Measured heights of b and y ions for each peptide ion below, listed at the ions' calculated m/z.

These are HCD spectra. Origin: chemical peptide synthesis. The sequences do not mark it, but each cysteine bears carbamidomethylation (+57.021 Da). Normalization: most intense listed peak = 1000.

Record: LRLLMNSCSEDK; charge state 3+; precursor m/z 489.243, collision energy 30
<pre>
147.113 / 128 y1
239.611 / 7 y4++
248.684 / 20 b4++
262.140 / 293 y2
270.192 / 112 b2
314.204 / 9 b5++
319.626 / 30 y5++
363.142 / 61 y6++
371.226 / 20 b6++
383.277 / 197 b3
391.182 / 81 y3
414.742 / 78 b7++
478.214 / 602 y4
496.361 / 1000 b4
627.401 / 525 b5
638.245 / 345 y5
725.277 / 359 y6
741.444 / 296 b6
828.476 / 93 b7
839.320 / 255 y7
970.360 / 27 y8
</pre>

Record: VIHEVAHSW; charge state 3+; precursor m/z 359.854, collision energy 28
<pre>
175.613 / 23 b3++
205.097 / 209 y1
213.160 / 30 b2
240.134 / 13 b4++
292.129 / 416 y2
350.219 / 118 b3
393.716 / 39 b7++
429.188 / 132 y3
433.201 / 1000 y7++
479.261 / 114 b4
489.743 / 689 y8++
500.225 / 158 y4
578.330 / 42 b5
599.294 / 143 y5
649.367 / 72 b6
728.336 / 492 y6
865.395 / 62 y7
</pre>

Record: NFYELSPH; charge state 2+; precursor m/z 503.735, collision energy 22
<pre>
156.077 / 56 y1
253.130 / 180 y2
262.119 / 465 b2
340.162 / 156 y3
373.179 / 48 y6++
425.182 / 168 b3
446.714 / 106 y7++
453.246 / 169 y4
554.225 / 64 b4
582.288 / 329 y5
667.309 / 27 b5
745.352 / 1000 y6
754.341 / 6 b6
892.420 / 20 y7
</pre>